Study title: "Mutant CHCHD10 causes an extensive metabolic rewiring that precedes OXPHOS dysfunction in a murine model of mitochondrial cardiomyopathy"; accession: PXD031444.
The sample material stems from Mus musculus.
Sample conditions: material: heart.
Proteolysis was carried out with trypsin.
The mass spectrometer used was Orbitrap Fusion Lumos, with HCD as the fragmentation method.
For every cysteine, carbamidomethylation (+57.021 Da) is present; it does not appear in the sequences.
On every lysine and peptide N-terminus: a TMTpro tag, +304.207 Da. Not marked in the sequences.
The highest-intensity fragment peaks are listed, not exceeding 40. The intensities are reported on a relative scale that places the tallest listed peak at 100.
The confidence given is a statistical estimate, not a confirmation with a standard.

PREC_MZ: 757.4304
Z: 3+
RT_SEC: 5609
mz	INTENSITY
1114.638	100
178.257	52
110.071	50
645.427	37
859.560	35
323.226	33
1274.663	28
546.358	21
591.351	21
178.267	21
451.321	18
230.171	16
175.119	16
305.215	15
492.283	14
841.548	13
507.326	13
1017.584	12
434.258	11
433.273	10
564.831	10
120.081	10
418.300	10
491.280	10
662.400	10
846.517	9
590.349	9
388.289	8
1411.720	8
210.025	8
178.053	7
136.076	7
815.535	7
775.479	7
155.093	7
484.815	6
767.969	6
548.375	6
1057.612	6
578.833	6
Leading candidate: QLVLTHCPGNALFNLLR - very strong, 99%
Modified residues: only the fixed ones; Calculated monoisotopic mass: 2269.2690 Da; Precursor mass error: +0.2 ppm; Matched intensity: 56%; Bonds covered: 11 of 16; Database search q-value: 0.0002; Source protein: N-acetylmuramoyl-L-alanine amidase (Pglyrp2, Q8VCS0); Protein's organism: Mus musculus
Peak labels:
  175.12 y1 +R
  662.40 y5
  775.48 y6 +L
  846.52 y7 +A
  1017.58 y9 +GN
  1114.64 y10 +P
  1274.66 y11 +C
  1411.72 y12 +H
  433.27 b1 +Q
  546.36 b2 +L
  645.43 b3 +V
  859.56 b5 +LT
  578.83 b7(2+) +HC
  841.55 b5-H2O
  110.07 immonium H
  120.08 immonium F
  305.22 cleaved tag